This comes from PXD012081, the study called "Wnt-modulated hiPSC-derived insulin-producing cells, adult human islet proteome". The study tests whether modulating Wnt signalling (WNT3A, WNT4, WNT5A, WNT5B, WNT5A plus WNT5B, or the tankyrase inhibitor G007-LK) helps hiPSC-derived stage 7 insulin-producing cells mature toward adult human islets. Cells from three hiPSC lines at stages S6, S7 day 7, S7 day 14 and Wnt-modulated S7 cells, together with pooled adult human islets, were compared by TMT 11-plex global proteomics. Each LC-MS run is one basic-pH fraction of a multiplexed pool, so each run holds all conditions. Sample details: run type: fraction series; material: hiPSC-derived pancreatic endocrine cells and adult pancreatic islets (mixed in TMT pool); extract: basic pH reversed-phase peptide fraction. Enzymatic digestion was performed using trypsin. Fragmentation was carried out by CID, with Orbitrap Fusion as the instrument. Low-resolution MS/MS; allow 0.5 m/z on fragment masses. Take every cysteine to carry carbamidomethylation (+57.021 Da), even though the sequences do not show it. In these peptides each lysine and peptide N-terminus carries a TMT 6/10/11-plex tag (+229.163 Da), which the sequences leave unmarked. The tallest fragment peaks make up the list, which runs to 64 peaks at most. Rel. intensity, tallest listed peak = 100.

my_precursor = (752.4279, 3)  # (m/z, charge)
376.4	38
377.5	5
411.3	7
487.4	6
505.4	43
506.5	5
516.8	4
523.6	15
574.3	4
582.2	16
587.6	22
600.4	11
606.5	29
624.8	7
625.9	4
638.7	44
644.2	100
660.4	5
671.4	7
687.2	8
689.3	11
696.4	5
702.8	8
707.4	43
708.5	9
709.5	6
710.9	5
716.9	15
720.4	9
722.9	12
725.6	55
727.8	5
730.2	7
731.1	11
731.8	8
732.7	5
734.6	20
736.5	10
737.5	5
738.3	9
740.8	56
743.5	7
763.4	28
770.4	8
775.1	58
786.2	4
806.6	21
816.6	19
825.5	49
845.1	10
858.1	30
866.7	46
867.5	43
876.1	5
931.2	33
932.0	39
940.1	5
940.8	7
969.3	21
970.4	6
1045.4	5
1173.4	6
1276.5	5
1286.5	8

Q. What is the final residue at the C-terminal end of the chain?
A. Residue: lysine (K).

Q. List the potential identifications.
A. TVGIYPNAQIYVTTEK, probability 99%

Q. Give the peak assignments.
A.
| m/z | ion |
|---|---|
| 376.4 | y(1) |
| 377.5 | y(1) 13C |
| 505.4 | y(2) |
| 506.5 | y(2) 13C |
| 523.6 | b(8)²⁺ |
| 587.6 | b(9)²⁺ |
| 600.4 | b(4) |
| 606.5 | y(3) |
| 644.2 | b(10)²⁺ |
| 689.3 | y(4)-H2O or y(10)-H2O²⁺ |
| 707.4 | y(4) |
| 708.5 | y(4) 13C |
| 725.6 | b(11)²⁺ |
| 763.4 | b(5) |
| 775.1 | b(12)²⁺ |
| 806.6 | y(5) |
| 816.6 | b(13)-H2O²⁺ |
| 825.5 | b(13)²⁺ |
| 940.8 | b(15)²⁺ |

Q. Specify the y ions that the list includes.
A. y1, y2, y3, y4 and y5.

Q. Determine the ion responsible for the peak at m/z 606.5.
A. The ion y(3) gives the peak at m/z 606.5; it corresponds to the last 3 residues (TEK), charge 1+.

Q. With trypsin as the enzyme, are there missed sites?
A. None.

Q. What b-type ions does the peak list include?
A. b4, b5, b8, b9, b10, b11, b12, b13 and b15.